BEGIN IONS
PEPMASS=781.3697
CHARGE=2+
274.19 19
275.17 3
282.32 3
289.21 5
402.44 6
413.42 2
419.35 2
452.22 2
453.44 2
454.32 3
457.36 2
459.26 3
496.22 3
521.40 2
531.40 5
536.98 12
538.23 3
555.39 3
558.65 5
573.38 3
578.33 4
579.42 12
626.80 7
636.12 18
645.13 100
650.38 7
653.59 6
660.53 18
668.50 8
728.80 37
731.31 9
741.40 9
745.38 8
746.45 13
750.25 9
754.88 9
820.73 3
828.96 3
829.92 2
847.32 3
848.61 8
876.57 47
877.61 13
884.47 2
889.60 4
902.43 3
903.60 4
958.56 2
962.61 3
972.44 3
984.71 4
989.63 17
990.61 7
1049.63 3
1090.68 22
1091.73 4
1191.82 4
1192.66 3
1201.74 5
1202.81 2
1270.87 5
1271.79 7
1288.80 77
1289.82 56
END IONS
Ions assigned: y2 = 289.21 | y3 = 402.44 | y4 = 531.40 | y5 = 660.53 | y7 = 876.57 | y8 = 989.63 | y9 = 1090.68 | y10 = 1191.82 | y11 = 1288.80 | y11²⁺ = 645.13 | y12²⁺ = 731.31 | b2 = 274.19 | b5 = 573.38 | b8 = 902.43 | y9-H2O²⁺ = 536.98 | y11-NH3 = 1271.79 | y11-H2O²⁺ = 636.12 | b4-H2O = 454.32 | b5-H2O = 555.39 | b6-H2O = 668.50 | b8-H2O = 884.47 | y7 13C = 877.61 | y8 13C = 990.61 | y9 13C = 1091.73 | y10 13C = 1192.66 | y11 13C = 1289.82
Leading candidate: TD[+57.0215]PTTLTDEEINR, 70%; alternatively [+57.0215]-TDPTTLTDEEINR, 20%
The peaks do not settle the modification site.
Species: Homo sapiens; Measured neutral mass: 1560.725 Da

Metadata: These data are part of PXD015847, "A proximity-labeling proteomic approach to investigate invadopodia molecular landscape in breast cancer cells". The sample was obtained from Homo sapiens. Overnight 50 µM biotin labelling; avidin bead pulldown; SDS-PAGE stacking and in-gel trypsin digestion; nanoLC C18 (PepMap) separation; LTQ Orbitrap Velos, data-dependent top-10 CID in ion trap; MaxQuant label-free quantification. Sample conditions: strain: MDA-MB-231; material: cells; extract: avidin pulldown of biotinylated proteins. Digestion of the proteins employed trypsin. The instrument in this experiment was LTQ Orbitrap Velos. The fragment scans are low resolution (about ±0.5 m/z).